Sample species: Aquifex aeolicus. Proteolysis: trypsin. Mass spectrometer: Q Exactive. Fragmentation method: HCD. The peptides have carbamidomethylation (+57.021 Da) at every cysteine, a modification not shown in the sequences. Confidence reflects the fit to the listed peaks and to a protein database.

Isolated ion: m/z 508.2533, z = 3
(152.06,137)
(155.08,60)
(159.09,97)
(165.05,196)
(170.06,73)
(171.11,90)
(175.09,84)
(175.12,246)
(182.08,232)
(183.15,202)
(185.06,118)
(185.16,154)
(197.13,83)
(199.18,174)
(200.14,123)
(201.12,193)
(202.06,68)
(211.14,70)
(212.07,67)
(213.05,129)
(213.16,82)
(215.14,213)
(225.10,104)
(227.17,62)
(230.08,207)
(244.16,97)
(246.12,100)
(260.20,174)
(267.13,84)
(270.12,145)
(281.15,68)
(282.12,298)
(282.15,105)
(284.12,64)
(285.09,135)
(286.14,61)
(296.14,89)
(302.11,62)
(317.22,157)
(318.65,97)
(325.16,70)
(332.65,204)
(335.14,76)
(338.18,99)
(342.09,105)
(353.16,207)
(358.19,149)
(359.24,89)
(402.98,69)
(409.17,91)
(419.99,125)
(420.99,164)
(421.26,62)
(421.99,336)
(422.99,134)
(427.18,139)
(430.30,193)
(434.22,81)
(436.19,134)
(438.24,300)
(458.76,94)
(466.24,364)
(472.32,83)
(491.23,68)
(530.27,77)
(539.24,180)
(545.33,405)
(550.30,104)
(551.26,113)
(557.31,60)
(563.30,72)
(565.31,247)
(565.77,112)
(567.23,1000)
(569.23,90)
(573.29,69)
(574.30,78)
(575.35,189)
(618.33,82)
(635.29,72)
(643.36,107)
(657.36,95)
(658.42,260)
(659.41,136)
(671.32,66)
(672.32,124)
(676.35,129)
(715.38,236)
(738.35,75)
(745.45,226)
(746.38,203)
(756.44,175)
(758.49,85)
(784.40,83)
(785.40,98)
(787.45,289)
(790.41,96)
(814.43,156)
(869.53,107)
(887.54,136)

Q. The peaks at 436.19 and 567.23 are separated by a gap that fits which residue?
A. The peaks are 131.04 apart, matching methionine (M) with residue mass 131.04.

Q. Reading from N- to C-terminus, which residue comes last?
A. Tyrosine (Y)

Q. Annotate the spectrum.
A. y1 +Y at 182.08, y2 +V at 281.15, y5 +SHI at 618.33, y7 +GA at 746.38, b3 +SGH at 282.12, b5 +PG at 436.19, b6 +M at 567.23, b6++ at 284.12, b7++ +P at 332.65, a6 at 539.24

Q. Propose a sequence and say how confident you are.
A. SGHPGMPLGASHIVY
Confidence: near certain, 99%
Close rivals: none

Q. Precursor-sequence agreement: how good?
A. The deviation from the calculated m/z of 508.2539 is -1.2 ppm.

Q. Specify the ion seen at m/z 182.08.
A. m/z: 182.08 | Ion: y1 | Description: the last residue (Y), charge 1+